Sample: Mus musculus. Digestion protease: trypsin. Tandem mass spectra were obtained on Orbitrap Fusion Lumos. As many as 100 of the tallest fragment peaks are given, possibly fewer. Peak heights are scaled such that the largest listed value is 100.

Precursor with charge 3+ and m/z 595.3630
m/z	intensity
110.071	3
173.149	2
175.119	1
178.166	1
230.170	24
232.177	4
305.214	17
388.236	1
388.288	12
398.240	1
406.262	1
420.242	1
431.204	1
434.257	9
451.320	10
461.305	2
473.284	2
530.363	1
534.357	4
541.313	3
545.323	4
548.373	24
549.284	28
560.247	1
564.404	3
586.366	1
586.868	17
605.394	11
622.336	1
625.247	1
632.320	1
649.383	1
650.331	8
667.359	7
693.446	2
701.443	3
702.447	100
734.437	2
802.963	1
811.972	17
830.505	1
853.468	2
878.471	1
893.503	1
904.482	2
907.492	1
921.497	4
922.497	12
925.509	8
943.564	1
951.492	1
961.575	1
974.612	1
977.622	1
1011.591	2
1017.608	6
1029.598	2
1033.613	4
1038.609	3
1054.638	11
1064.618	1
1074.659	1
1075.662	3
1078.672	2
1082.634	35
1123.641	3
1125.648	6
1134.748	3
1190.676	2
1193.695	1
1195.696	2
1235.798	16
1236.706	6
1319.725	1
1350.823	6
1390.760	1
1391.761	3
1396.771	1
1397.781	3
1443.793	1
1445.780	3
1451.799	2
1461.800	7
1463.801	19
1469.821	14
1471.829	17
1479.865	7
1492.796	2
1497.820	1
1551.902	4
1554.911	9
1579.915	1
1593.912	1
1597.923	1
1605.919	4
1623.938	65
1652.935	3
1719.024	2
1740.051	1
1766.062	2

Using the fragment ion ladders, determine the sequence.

Taking the precursor at m/z 595.3630 with its charge of 3+, we get a neutral mass of 1783.067 Da.

From a start of water plus a proton (19.018), the y ions read from the C-terminal end:
y1 451.320: +432.302 = K(+304.21)
y2 548.373: +97.053 = P
y3 605.394: +57.021 = G
y4 702.447: +97.053 = P
y5 1134.748: +432.301 = K(+304.21)
y6 1235.798: +101.050 = T
y7 1350.823: +115.025 = D
Interval from the last y ion to the full peptide (MH+): 433.25 = E with the terminal +304.21

b series | from N-terminus | start H+ (1.007):
b1 434.257: +433.250 = E with the terminal +304.21
b2 549.284: +115.027 = D
b3 650.331: +101.047 = T
b4 1082.634: +432.303 = K(+304.21)
b6 1236.706: +154.072 = possibly G + P (order not shown)
MH+ - H2O - last b ion: 529.36 = possibly K(+304.21) + P (order not shown)

Matched to [+304.2071]-EDTK[+304.2071]PGPK[+304.2071], 1783.066 Da calc.

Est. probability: 99%
Peak assignments: 451.32 = y1 | 548.37 = y2 | 605.39 = y3 | 702.45 = y4 | 1134.75 = y5 | 1235.80 = y6 | 1350.82 = y7 | 434.26 = b1 | 549.28 = b2 | 650.33 = b3 | 1082.63 = b4 | 1236.71 = b6 | 530.36 = y2-H2O | 632.32 = b3-H2O | 1064.62 = b4-H2O | 406.26 = a1 | 622.34 = a3 | 1054.64 = a4 | 649.38 = internal DTK[+304.2071] | 305.21 = tag ion